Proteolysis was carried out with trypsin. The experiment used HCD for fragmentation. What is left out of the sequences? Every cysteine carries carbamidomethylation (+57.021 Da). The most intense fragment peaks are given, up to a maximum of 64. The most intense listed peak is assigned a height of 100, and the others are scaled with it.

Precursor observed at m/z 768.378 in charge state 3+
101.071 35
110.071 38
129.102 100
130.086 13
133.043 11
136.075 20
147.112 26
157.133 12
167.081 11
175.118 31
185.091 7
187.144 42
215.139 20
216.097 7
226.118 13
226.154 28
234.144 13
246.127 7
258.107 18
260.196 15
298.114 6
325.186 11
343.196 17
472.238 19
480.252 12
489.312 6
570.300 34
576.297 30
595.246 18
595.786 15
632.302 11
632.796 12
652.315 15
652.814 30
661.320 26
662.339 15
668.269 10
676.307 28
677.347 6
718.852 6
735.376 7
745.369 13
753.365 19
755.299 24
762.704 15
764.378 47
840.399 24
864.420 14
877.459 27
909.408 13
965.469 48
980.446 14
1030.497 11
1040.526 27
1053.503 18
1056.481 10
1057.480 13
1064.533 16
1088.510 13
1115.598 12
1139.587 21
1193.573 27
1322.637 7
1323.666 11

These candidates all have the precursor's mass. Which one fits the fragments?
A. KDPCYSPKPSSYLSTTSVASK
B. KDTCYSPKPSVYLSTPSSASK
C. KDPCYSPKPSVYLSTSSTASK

Final answer: B, KDTCYSPKPSVYLSTPSSASK. Ion types: b and y; matched: 3 for A, 17 for B and 3 for C.

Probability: 0.99
Assignments:
* 129.102 = y1-H2O
* 130.086 = y1-NH3
* 133.043 = immonium C(cam)
* 136.075 = immonium Y
* 147.112 = y1
* 226.118 = b2-H2O
* 234.144 = y2
* 570.300 = y11++
* 576.297 = y6
* 632.302 = b11++
* 662.339 = y13++
* 668.269 = b5
* 677.347 = y7
* 755.299 = b6
* 762.704 = p-NH3+++
* 764.378 = y8
* 864.420 = b15++
* 877.459 = y9
* 980.446 = b8
* 1030.497 = y19++
* 1040.526 = y10
* 1139.587 = y11
* 1323.666 = y13